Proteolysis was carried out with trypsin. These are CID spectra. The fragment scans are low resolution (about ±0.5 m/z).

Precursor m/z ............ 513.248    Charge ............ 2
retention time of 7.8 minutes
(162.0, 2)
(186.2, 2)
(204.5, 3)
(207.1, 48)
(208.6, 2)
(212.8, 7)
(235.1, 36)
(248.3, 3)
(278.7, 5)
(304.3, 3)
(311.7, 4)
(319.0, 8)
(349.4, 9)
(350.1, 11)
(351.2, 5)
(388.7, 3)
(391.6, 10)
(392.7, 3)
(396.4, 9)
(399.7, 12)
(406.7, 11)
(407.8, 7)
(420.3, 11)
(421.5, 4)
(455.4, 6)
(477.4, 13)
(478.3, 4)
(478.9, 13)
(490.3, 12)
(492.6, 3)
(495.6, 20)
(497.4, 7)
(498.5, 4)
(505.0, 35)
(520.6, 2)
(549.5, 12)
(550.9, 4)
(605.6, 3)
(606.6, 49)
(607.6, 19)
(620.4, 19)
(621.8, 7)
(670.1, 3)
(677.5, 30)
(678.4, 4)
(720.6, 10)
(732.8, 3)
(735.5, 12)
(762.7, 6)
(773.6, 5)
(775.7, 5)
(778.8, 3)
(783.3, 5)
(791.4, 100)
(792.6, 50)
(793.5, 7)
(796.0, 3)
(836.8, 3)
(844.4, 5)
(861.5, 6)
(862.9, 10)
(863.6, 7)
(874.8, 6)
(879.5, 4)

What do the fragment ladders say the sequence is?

The precursor ion (m/z 513.248, charge 2+) has a neutral mass of 1024.481 Da.

Take water plus a proton (19.018) as the start and read the y series from the C-terminus:
y2 248.3: +229.3 = possibly D + N, or K/Q + T (order not shown)
y? 477.4: +229.1 = possibly D + N, or K/Q + T (order not shown)
y? 606.6: +129.2 = E
y? 677.5: +70.9 = A
y? 791.4: +113.9 = N
From the last y ion to the whole peptide (MH+): 234.1 = possibly A + Y, or F + S, or H + P, or M(+15.99) + S (order not shown)

b ladder (N-terminus first), start = proton (1.007):
b2 235.1: +234.1 = possibly A + Y, or F + S, or H + P, or M(+15.99) + S (order not shown)
b3 349.4: +114.3 = N
b4 420.3: +70.9 = A
b5 549.5: +129.2 = E
b6 620.4: +70.9 = A
b? 879.5: +259.1 = possibly C(+57.02) + V, or K/Q + M (order not shown)
Subtracting water and the last b ion from MH+: 128.0 = K/Q

The complement of y 248.3 lies 157.8 from b 620.4: possibly A + S, or G + T (order not shown)
The complement of y 248.3 lies 101.3 from b 879.5: T

That gives [234.1]NAEA[157.8]T(K/Q); these steps do not settle the rest.

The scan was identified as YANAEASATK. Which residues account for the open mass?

Gap 234.1 -> YA (234.100)
Gap 157.8 -> SA (158.069)
The peptide's calculated mass is 1024.483 Da.

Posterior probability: 99%
Ions assigned: 207.1 a2, 235.1 b2, 248.3 y2, 349.4 b3, 396.4 y8++, 420.3 b4, 421.5 b4 M+1, 477.4 y5, 478.3 y5 M+1, 549.5 b5, 606.6 y6, 607.6 y6 M+1, 620.4 b6, 677.5 y7, 678.4 y7 M+1, 773.6 y8-H2O, 791.4 y8, 792.6 y8 M+1, 861.5 b9-H2O, 879.5 b9